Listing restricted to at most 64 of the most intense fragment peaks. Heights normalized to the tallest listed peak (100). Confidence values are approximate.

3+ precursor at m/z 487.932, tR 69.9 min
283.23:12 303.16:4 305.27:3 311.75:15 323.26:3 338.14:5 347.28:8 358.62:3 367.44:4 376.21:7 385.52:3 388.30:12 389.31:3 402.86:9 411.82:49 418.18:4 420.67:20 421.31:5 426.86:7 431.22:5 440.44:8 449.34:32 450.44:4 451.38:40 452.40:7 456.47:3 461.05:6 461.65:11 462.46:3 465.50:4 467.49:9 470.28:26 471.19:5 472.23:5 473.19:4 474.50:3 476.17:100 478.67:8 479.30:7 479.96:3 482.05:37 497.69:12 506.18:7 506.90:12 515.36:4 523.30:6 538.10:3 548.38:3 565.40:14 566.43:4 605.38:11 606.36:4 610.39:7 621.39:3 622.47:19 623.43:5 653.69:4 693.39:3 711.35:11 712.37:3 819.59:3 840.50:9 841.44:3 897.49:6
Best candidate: (+304.21)-SMSTEGNK(+304.21) - very high, 99%
PTMs: a TMTpro tag on the N-terminus and a TMTpro tag on K8; Elemental formula: C48[13C]14H106N12[15N]4O21S; Cleavages seen: 6 of 7; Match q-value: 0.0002; Neutral mass: 1460.774 Da
Peak identities:
283.23 12 y2++
303.16 4 ?
305.27 3 ?
311.75 15 y3++
323.26 3 ?
338.14 5 ?
347.28 8 ?
358.62 3 ?
367.44 4 ?
376.21 7 ?
385.52 3 ?
388.30 12 ?
389.31 3 ?
402.86 9 ?
411.82 49 b5-H2O++
418.18 4 ?
420.67 20 b5++
421.31 5 ?
426.86 7 y5++
431.22 5 ?
440.44 8 b6-H2O++
449.34 32 b6++
450.44 4 ?
451.38 40 y1
452.40 7 y1 iso1
456.47 3 ?
461.05 6 ?
461.65 11 ?
462.46 3 ?
465.50 4 ?
467.49 9 ?
470.28 26 y6++
471.19 5 ?
472.23 5 ?
473.19 4 ?
474.50 3 ?
476.17 100 ?
478.67 8 ?
479.30 7 ?
479.96 3 ?
482.05 37 parent-H2O+++
497.69 12 ?
506.18 7 ?
506.90 12 ?
515.36 4 ?
523.30 6 b2
538.10 3 ?
548.38 3 y2-NH3
565.40 14 y2
566.43 4 y2 iso1
605.38 11 y3-NH3
606.36 4 y3-NH3 iso1
610.39 7 b3
621.39 3 ?
622.47 19 y3
623.43 5 y3 iso1
653.69 4 ?
693.39 3 b4-H2O
711.35 11 b4
712.37 3 b4 iso1
819.59 3 ?
840.50 9 b5
841.44 3 b5 iso1
897.49 6 b6

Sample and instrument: Sample origin: Homo sapiens. Sample details: strain: HEK293A; material: cells; extract: streptavidin pulldown of biotinylated proteins; multiplexed conditions: Galphaq(Q209L)-TurboID, Galphaq(wild type)-TurboID, TurboID-CaaX control. Protein cleavage by trypsin. The peptide ions were fragmented by CID; the mass spectrometer was Orbitrap Fusion. Low-resolution MS/MS; allow 0.5 m/z on fragment masses.